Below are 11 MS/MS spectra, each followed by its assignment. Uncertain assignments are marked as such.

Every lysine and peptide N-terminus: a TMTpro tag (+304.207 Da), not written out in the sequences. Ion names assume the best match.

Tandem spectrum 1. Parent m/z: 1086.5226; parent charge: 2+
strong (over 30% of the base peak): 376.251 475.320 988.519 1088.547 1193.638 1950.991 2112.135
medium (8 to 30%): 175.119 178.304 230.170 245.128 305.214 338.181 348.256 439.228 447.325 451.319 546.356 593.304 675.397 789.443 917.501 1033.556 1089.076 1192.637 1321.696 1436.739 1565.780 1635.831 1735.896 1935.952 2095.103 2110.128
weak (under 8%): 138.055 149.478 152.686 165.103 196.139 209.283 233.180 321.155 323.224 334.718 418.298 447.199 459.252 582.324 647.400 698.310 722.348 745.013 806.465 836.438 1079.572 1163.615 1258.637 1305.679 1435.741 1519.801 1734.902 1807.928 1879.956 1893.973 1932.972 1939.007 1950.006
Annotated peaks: -
Candidates, best first: no confident match
Precursor neutral mass: 2171.031 Da

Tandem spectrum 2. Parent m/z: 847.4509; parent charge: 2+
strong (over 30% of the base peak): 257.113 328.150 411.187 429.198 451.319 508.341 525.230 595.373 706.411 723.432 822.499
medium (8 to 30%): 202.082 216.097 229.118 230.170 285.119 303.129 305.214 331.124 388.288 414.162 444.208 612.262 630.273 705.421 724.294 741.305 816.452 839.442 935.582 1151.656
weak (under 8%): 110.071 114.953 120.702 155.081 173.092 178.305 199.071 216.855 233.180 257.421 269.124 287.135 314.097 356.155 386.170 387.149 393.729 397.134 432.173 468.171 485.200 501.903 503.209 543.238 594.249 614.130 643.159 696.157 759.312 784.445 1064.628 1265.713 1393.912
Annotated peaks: -
Candidates, best first: unassigned
Precursor neutral mass: 1692.887 Da

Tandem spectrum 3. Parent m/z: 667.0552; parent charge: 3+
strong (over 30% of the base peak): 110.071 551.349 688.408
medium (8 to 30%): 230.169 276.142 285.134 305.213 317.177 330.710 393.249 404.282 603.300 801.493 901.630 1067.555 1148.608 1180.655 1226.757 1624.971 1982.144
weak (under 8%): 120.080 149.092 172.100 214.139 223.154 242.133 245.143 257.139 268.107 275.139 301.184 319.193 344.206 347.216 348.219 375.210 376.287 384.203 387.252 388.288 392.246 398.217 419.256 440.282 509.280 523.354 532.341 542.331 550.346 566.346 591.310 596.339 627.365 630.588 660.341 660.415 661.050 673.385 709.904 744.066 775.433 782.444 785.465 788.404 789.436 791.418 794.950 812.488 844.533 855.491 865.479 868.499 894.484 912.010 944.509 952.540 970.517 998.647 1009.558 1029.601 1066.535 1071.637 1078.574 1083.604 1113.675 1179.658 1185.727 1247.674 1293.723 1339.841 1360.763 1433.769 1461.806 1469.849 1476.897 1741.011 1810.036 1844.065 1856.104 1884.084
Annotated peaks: -
Candidates, best first: no reliable match
Precursor neutral mass: 1998.144 Da

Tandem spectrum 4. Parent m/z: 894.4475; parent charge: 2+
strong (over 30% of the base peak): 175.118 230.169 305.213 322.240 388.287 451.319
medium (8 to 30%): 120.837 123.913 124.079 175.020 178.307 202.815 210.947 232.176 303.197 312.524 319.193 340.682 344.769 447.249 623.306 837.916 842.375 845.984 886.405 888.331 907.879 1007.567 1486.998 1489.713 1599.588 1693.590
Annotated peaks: -
Candidates, best first: none found
Precursor neutral mass: 1786.880 Da

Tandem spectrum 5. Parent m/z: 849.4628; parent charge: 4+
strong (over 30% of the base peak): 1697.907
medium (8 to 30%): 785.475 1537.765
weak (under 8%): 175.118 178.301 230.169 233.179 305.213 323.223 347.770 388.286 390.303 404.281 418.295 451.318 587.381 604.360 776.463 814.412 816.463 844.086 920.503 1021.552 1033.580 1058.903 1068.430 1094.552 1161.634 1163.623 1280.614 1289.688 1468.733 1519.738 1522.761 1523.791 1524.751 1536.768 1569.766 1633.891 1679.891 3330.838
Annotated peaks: -
Candidates, best first: no reliable match
Precursor neutral mass: 3393.822 Da

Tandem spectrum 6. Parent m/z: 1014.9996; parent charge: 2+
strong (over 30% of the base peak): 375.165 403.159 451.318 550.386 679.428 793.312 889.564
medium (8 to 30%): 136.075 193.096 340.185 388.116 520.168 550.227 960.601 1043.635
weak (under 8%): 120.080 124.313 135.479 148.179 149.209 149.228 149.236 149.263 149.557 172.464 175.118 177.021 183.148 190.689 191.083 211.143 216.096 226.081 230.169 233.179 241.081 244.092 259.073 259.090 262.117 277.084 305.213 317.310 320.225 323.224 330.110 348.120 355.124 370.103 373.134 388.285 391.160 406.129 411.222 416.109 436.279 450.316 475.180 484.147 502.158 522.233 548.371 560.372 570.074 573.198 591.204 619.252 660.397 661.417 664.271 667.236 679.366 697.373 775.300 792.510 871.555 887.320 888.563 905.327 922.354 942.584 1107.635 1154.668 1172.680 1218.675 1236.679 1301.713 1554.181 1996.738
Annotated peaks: -
Candidates, best first: unidentified
Precursor neutral mass: 2027.985 Da

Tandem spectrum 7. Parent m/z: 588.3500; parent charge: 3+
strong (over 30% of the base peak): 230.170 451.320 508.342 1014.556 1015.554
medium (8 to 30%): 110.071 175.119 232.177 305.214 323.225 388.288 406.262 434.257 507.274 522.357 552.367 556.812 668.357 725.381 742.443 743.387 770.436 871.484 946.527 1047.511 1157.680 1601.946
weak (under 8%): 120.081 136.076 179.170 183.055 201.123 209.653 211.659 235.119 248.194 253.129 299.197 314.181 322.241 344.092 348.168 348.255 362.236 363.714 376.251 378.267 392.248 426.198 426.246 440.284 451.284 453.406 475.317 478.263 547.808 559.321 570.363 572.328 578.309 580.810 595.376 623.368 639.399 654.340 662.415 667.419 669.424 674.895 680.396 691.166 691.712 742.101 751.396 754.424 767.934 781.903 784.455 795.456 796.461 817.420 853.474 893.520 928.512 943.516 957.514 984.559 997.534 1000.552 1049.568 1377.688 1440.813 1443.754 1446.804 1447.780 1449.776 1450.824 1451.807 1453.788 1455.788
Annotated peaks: -
Candidates, best first: unidentified
Precursor neutral mass: 1762.028 Da

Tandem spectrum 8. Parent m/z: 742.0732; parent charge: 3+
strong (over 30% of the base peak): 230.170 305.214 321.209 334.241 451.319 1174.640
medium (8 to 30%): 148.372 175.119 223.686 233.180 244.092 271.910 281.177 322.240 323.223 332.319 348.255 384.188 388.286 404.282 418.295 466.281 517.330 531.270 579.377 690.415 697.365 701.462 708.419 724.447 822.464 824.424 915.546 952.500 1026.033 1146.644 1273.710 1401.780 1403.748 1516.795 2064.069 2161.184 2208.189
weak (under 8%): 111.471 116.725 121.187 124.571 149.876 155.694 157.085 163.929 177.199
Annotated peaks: 305.214 is whole tag, 404.282 is b1, 451.319 is y1, 466.281 is b5²⁺, 579.377 is y2, 690.415 is y3-H2O, 708.419 is y3, 822.464 is y4, 1146.644 is a7, 1174.640 is b7, 1273.710 is b8, 1516.795 is b10
Candidates, best first:
* VRELENEVENEQK (near certain)
Mods: only the fixed ones | Bond coverage: 8 of 12 | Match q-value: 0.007 | Precursor neutral mass: 2223.198 Da

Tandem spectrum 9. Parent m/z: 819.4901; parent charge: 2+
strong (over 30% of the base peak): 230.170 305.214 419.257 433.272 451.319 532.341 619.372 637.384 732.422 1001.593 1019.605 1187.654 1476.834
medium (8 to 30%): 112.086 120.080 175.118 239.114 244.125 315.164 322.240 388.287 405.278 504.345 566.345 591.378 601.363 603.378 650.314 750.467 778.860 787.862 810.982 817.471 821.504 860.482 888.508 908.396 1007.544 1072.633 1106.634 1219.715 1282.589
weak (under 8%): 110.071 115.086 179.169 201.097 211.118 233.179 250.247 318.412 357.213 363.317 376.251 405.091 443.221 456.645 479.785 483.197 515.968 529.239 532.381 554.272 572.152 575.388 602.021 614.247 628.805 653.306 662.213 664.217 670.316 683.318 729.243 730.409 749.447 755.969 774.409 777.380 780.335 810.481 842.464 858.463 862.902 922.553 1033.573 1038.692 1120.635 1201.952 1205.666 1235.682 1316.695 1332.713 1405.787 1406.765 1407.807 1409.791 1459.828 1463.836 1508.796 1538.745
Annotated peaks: 305.214 is whole tag, 419.257 is b1, 451.319 is y1, 504.345 is a2, 532.341 is b2, 566.345 is y2, 601.363 is y8-H2O²⁺, 619.372 is y3-H2O, 637.384 is y3, 750.467 is y4, 810.481 is prec-H2O²⁺, 810.982 is prec-NH3²⁺, 888.508 is b5, 1001.593 is b6, 1072.633 is b7, 1106.634 is y7, 1187.654 is b8, 1219.715 is y8
Candidates, best first:
* NLIQDLADK (long shot)
* NLIQDLDAK (long shot)
Two adjacent residues could be the other way round.
Precursor neutral mass: 1636.966 Da

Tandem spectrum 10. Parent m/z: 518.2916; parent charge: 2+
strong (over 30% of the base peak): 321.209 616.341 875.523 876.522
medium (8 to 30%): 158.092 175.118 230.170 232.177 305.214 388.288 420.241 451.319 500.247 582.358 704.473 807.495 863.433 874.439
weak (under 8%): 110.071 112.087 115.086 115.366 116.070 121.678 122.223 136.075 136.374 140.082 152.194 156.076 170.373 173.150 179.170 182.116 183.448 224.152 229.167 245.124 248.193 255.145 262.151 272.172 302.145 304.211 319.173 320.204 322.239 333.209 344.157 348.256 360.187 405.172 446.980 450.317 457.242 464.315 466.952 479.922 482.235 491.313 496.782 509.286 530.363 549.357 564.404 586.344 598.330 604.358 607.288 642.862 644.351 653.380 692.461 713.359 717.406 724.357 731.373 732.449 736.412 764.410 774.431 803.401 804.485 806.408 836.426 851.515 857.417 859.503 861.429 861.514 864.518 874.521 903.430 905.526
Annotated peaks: -
Candidates, best first: no peptide assigned
Precursor neutral mass: 1034.569 Da

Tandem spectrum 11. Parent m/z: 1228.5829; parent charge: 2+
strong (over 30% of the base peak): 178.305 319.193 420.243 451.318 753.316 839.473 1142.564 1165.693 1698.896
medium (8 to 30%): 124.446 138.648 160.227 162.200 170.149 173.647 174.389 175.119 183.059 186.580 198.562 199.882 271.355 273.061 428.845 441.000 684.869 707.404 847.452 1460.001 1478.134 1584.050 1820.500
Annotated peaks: -
Candidates, best first: no reliable match
Precursor neutral mass: 2455.151 Da

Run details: Derived from Mus musculus. Protein digestion was performed with trypsin. Acquisition instrument: Orbitrap Fusion Lumos.